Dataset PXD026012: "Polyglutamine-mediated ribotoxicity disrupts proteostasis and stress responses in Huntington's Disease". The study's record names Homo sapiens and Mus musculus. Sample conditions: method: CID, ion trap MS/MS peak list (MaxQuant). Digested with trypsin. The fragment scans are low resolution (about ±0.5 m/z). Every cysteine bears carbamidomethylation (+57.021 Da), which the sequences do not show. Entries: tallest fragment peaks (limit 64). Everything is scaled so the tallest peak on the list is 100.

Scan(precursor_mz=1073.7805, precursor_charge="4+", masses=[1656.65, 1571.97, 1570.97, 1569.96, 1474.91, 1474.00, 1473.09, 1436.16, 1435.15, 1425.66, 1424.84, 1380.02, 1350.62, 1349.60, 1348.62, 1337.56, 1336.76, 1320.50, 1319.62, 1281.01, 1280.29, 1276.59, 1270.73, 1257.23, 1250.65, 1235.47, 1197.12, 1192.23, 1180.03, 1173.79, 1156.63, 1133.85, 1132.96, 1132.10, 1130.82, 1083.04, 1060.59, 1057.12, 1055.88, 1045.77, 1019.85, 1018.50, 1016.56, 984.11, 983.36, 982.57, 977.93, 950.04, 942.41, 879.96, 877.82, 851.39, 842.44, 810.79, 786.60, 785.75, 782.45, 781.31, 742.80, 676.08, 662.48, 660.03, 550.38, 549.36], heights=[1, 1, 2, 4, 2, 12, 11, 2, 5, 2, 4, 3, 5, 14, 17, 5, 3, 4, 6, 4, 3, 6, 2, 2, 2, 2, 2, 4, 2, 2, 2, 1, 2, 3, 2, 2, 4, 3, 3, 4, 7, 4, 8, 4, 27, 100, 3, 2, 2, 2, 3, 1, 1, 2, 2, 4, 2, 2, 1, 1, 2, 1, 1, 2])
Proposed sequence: RSDS(ph)MTFLGCIPPNPFEVPLAEAIPLADQPHLLQPNAR (long shot) / RS(ph)DSMTFLGCIPPNPFEVPLAEAIPLADQPHLLQPNAR (long shot) / RSDSMT(ph)FLGCIPPNPFEVPLAEAIPLADQPHLLQPNAR (long shot)
Measured neutral mass: 4291.093 Da
Fragment assignments, taking the likeliest candidate:
* 1045.77 = y9
* 1569.96 = y14
* 785.75 = y14^2
* 1473.09 = y27^2
* 982.57 = y27^3
* 1018.50 = b8
* 1235.47 = b10
* 1348.62 = b11
* 1250.65 = b11-H3PO4
* 1349.60 = b11+i
* 1570.97 = y14+i